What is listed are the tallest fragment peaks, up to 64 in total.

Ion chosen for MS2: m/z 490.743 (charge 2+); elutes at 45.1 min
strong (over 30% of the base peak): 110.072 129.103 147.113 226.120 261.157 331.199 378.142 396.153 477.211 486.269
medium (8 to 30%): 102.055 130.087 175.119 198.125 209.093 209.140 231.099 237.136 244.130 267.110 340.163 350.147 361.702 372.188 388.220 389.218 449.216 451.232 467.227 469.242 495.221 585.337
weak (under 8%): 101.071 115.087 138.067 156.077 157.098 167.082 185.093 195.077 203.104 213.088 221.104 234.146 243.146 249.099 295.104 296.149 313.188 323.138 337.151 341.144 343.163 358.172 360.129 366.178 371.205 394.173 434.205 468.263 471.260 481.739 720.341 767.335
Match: EEHVPQNK (high)
Chemical formula: C41H65N13O15
Explained intensity: 79%
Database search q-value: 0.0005
Precursor neutral mass: 979.471 Da
What each peak is: [(129.103, "y1-18"), (396.153, "b3"), (486.269, "y4"), (110.072, "imm H"), (378.142, "b3-18"), (226.120, "internal-PQ"), (261.157, "y2"), (147.113, "y1"), (477.211, "b4-18"), (209.140, "internal-HV-28"), (495.221, "b4"), (130.087, "y1-17"), (237.136, "internal-HV"), (231.099, "a2"), (585.337, "y5"), (340.163, "internal-PQN"), (361.702, "y6^2"), (372.188, "y3-17"), (244.130, "y2-17"), (267.110, "internal-EH"), (102.055, "a1"), (469.242, "y4-17"), (389.218, "y3"), (467.227, "a4"), (198.125, "internal-PQ-28"), (249.099, "internal-EH-18"), (101.071, "imm Q"), (243.146, "y2-18"), (366.178, "internal-EHV"), (371.205, "y3-18"), (481.739, "prec-18^2"), (720.341, "b6")]

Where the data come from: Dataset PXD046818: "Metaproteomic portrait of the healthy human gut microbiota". Sample conditions: organism: human gut metagenome; material: feces; clinical group: healthy. Peptides were produced with trypsin as the protease. Data were collected with HCD fragmentation on orbitrap.